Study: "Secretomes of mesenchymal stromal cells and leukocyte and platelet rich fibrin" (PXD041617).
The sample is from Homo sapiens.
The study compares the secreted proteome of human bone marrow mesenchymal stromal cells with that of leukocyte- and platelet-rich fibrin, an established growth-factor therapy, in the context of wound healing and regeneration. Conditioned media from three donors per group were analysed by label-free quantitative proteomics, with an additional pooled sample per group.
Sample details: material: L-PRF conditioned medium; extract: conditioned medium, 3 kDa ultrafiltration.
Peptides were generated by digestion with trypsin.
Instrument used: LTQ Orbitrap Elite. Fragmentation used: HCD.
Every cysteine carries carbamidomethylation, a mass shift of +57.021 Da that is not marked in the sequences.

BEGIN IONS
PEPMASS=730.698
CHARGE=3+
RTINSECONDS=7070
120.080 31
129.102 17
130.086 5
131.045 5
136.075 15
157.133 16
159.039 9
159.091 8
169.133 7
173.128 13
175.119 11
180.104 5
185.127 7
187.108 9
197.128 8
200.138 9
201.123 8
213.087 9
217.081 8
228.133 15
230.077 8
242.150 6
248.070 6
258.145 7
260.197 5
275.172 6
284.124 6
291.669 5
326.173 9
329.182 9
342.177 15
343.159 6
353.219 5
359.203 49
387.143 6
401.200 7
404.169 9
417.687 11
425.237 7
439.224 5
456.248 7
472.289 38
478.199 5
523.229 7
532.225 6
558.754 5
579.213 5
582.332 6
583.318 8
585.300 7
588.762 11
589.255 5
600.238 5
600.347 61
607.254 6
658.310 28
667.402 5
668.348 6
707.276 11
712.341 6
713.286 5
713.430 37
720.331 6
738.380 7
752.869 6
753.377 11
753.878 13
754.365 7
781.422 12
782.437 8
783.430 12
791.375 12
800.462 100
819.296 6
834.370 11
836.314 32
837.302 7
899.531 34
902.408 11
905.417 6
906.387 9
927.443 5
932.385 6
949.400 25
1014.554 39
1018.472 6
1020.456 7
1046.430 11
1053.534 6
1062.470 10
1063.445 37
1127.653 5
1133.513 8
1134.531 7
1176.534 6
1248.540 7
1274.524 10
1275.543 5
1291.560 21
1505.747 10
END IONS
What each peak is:
175.119: y1 +R
359.203: y3 +PS
180.104: y3(2+)
472.289: y4 +L
600.347: y5 +Q
713.430: y6 +L
800.462: y7 +S
899.531: y8 +V
1014.554: y9 +D
1127.653: y10 +L
159.039: b1 +(carb)-D
230.077: b2 +A
579.213: b5 +PDH
707.276: b6 +Q
836.314: b7 +E
949.400: b8 +L
1063.445: b9 +N
532.225: b9(2+)
1176.534: b10 +L
588.762: b10(2+)
1291.560: b11 +D
342.177: y3-17
228.133: y4-17(2+)
582.332: y5-18
583.318: y5-17
291.669: y5-18(2+)
783.430: y7-17
819.296: b7-17
932.385: b8-17
1046.430: b9-17
1274.524: b11-17
131.045: a1
173.128: internal-SL-28
187.108: internal-VS
201.123: internal-SL
213.087: internal-PD
242.150: internal-LQ
284.124: internal-APD
329.182: internal-SLQ
343.159: internal-NLD
456.248: internal-LNLD
720.331: internal-PDHQEL
Peptide candidates:
1. (carb)-DAPDHQELNLDVSLQLPSR, 0.70
Observed mass: 2189.072 Da